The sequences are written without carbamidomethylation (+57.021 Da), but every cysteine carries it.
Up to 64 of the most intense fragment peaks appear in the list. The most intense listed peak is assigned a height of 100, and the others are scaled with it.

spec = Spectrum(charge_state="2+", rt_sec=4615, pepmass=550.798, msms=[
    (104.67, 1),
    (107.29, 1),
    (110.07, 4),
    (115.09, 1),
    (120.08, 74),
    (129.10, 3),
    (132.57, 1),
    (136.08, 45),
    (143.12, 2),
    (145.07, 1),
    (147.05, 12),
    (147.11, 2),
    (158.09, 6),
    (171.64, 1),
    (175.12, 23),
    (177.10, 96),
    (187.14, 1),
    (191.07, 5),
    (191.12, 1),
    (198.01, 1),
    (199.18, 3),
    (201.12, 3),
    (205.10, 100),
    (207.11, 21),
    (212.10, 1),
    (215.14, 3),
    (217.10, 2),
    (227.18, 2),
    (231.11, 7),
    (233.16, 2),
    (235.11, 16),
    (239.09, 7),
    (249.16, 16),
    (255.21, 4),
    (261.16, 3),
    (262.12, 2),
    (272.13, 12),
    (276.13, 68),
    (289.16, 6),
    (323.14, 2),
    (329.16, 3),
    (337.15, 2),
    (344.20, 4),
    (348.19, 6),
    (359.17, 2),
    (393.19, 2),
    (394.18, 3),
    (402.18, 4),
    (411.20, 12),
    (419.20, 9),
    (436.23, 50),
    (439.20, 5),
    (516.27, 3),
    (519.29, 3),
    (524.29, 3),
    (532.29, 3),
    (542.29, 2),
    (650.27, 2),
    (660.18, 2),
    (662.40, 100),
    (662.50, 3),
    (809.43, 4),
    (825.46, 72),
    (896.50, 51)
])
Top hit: GFAYIIFNR - 0.99
PTMs: none
Calculated mass: 1099.5815 Da
Backbone bonds with an ion: 6 of 8
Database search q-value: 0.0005
Source protein: AT22944p (tous, Q8IHA3)
Location: 297-305
Fragment ions: b(2) at 205.10, y(5) at 662.40, a(2) at 177.10, imm(F) at 120.08, y(6) at 825.46, b(3) at 276.13, y(7) at 896.50, y(3) at 436.23, imm(Y) at 136.08, y(1) at 175.12, internal AY-CO at 207.11, internal AY at 235.11, a(4) at 411.20, y(2)-NH3 at 272.13, y(3)-NH3 at 419.20, internal AYI at 348.19, y(1)-NH3 at 158.09, y(2) at 289.16, b(4) at 439.20, y(4)-NH3 at 532.29, internal II-CO at 199.18, internal IF at 261.16, internal II at 227.18, internal FN at 262.12, internal IF-CO at 233.16

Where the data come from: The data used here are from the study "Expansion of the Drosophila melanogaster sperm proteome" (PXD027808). Species sampled: Drosophila melanogaster. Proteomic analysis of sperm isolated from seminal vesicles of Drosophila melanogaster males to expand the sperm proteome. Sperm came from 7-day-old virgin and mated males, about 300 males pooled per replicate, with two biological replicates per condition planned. Experimental condition: strain: w1118; material: sperm from seminal vesicles; time: 7 days old; medium: cornmeal medium. The sample was digested using trypsin. Spectra from Q Exactive.